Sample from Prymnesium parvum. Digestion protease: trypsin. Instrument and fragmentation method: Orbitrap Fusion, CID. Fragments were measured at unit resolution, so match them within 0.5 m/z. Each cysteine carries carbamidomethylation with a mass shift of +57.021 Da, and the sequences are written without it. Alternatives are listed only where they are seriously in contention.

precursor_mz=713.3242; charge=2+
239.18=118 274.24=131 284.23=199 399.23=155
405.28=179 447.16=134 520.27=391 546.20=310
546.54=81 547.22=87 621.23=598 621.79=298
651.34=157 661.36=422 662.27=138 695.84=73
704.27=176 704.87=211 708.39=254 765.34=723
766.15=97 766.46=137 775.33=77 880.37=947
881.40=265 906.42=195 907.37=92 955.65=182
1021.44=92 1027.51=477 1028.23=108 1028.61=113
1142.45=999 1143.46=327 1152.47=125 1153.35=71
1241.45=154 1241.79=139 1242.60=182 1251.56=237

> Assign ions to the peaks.
- 274.24: y2+ +VR
- 405.28: y3+ +M
- 520.27: y4+ +D
- 651.34: y5+ +M
- 708.39: y6+ +G
- 765.34: y7+ +G
- 880.37: y8+ +D
- 1027.51: y9+ +F
- 1142.45: y10+ +D
- 1241.45: y11+ +V
- 621.23: y11++
- 284.23: b3+ +ALV
- 399.23: b4+ +D
- 546.20: b5+ +F
- 661.36: b6+ +D
- 775.33: b8+ +GG
- 906.42: b9+ +M
- 1021.44: b10+ +D
- 1152.47: b11+ +M
- 1251.56: b12+ +V
- 704.27: precursor-H2O++
- 662.27: b6+ 13C
- 766.15: y7+ 13C
- 881.40: y8+ 13C
- 907.37: b9+ 13C
- 1143.46: y10+ 13C
- 1153.35: b11+ 13C

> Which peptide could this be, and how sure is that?
ALVDFDGGMDMVR [99%]

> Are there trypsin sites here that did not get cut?
No.

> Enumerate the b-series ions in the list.
b3, b4, b5, b6, b8, b9, b10, b11 and b12.

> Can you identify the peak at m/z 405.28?
For m/z 405.28, the assignment is y3+: the last 3 residues (MVR), charge 1+.